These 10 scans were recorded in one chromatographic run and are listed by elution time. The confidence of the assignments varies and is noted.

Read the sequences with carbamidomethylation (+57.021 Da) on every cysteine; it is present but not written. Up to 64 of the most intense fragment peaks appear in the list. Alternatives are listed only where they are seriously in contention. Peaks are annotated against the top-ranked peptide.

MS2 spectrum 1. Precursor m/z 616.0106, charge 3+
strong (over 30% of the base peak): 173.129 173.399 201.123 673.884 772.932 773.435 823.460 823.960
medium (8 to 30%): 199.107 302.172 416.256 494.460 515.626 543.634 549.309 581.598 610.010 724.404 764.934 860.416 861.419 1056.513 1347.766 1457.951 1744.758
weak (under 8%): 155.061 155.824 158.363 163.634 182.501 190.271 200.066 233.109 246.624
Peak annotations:
173.13	a2
199.11	internal TP
201.12	b2
302.17	b3
416.26	y4
515.63	y15+++
549.31	y16+++
610.01	precursor-H2O+++
673.88	y13++
724.40	y14++
772.93	y15++
773.44	y15++ isotope
823.46	y16++
823.96	y16++ isotope
Peptide candidates: {"TVTPTPTTTTKTVTPTAK": "90%"}

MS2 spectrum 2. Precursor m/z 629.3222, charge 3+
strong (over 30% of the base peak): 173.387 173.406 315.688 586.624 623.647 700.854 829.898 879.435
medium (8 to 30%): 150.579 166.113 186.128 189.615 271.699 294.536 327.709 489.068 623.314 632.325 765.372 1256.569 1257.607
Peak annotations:
166.11	y2++
315.69	y5++
586.62	y15+++
623.31	b5
623.65	precursor-NH3+++
632.33	y11++
700.85	y12++
765.37	y13++
829.90	y14++
879.44	y15++
Peptide candidates: {"KVEEHIANYGDGIERR": "90%"}

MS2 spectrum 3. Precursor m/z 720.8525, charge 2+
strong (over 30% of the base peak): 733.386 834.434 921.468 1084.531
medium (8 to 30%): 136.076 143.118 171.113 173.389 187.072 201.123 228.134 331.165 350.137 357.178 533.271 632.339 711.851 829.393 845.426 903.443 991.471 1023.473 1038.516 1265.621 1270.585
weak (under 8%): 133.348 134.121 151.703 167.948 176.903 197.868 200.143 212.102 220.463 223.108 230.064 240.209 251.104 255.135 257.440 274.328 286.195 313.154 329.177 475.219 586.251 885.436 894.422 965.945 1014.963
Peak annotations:
136.08	imm(Y)
143.12	a2
171.11	b2
187.07	internal GE
201.12	internal TV
223.11	internal YS-CO
228.13	b3
251.10	internal YS
350.14	internal GEY
357.18	b4
533.27	y5
632.34	y6
711.85	precursor-H2O++
733.39	y7
834.43	y8
921.47	y9
991.47	b10-H2O
1084.53	y10
1270.59	y12
Peptide candidates: {"GLGEYSTTVTEAGR": "99%"}

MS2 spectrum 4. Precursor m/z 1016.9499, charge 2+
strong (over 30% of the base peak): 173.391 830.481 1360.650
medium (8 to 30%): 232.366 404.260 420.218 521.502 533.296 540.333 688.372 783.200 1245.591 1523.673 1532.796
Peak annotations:
420.22	y4
533.30	y5
830.48	y8
1245.59	y12
1360.65	y13
1523.67	y14
Peptide candidates: {"AQM(ox)YYDNDADPSIISGTR": "90%"}

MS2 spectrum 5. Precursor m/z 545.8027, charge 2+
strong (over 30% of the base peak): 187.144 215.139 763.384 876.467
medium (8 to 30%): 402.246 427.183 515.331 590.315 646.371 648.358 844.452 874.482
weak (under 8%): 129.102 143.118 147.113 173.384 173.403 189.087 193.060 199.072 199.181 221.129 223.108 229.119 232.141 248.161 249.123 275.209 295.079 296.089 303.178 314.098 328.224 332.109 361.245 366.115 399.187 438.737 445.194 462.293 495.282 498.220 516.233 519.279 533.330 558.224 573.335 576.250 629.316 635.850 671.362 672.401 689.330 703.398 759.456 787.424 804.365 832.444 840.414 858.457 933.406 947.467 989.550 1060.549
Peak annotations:
129.10	y1-H2O
147.11	y1
187.14	a2
215.14	b2
229.12	internal LD
248.16	y2
328.22	b3
361.25	y3
438.74	y8++
462.29	y4
495.28	y9++
533.33	y5
629.32	b6
648.36	y6
763.38	y7
858.46	y8-H2O
876.47	y8
989.55	y9
Peptide candidates: {"TLLDDATLTK": "99%"}
Further peaks fit a co-eluting peptide: M(ox)M(ox)APILDEIAEDKK, 3+, precursor 545.94. Ions: y2 275.21, b2 295.08, b3 366.12, y4 519.28, b5 576.25, y5 590.32, y6 703.40, b7 804.37, y7 832.44, b8 933.41, y8 947.47, y9 1060.55

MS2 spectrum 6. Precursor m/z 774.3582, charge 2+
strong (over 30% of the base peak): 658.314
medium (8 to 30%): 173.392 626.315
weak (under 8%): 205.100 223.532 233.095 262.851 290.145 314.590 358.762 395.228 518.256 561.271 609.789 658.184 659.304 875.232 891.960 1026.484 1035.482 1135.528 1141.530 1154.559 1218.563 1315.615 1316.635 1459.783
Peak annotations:
205.10	a2
233.10	b2
290.15	y2
518.26	y4
609.79	y10++
626.32	y11-CH4SO++
658.31	y11++
1154.56	y10-CH4SO
1218.56	y10
1315.62	y11
Peptide candidates: {"TMPPM(ox)VEVELDDR": "90%"}

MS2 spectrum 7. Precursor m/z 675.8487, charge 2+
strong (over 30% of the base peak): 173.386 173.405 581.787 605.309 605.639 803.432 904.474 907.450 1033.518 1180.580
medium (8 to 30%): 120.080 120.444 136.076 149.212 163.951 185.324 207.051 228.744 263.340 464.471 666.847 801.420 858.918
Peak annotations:
120.08	imm(F)
581.79	y10-H2O++
666.85	precursor-H2O++
803.43	y7
904.47	y8
1033.52	y9
1180.58	y10
Peptide candidates: {"VAFETEDVTLAR": "90%"}

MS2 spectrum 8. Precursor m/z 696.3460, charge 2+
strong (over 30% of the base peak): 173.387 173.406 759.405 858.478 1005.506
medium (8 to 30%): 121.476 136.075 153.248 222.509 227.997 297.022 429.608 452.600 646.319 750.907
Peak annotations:
646.32	y5
759.41	y6
858.48	y7
1005.51	y8
Peptide candidates: {"DGTLM(ox)VLEDNLR": "90%"}

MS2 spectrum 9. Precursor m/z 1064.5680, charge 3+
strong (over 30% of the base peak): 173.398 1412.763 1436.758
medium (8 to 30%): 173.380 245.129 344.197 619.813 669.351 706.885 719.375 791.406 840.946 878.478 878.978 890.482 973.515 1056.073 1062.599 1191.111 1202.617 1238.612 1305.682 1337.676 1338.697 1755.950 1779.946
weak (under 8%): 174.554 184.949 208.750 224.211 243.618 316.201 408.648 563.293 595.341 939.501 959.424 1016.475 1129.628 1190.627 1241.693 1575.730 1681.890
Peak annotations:
245.13	internal PF
344.20	internal VPF
563.29	y5
619.81	b13++
669.35	b14++
706.89	y14++
840.95	b17++
878.48	y17++
878.98	y17++ isotope
890.48	b18++
973.52	y9
1202.62	y12
1238.61	b13
1337.68	b14
1412.76	y14
1436.76	b15
1755.95	y17
1779.95	b18
Peptide candidates: {"SYGGVHPALGALDVVPFVPLGATPLEAAVSMR": "90%"}

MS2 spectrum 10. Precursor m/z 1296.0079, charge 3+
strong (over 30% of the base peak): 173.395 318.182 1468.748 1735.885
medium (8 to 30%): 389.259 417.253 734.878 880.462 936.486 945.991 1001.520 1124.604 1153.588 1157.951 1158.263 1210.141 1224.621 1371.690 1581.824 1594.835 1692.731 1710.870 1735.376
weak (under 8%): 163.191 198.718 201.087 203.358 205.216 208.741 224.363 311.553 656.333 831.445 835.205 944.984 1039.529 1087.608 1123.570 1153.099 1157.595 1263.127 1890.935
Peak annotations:
318.18	b3
417.25	b4
734.88	y13++
831.45	y7-NH3
1123.57	y10
1153.10	b22++
1224.62	y11
1371.69	y12
1468.75	y13
1581.82	y14
1710.87	y15
1735.38	y32++
Peptide candidates: {"AVFVPNASYSGPVKPSLSQFVELPFTSTSAEFNVLR": "60%"}

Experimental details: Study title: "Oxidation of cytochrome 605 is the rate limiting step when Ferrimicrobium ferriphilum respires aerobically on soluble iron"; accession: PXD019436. The sample under study is from Ferrimicrobium acidiphilum DSM 19497. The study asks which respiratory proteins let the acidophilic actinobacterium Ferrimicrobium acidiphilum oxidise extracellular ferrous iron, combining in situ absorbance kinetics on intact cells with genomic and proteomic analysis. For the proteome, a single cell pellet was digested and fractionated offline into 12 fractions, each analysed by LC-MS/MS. Experimental condition: run type: fraction series; strain: DSM 19497; material: cells; fraction: basic reverse phase fraction 06. Digestion of the proteins employed trypsin. The fragmentation method was HCD, and the measurements were made on Orbitrap Fusion.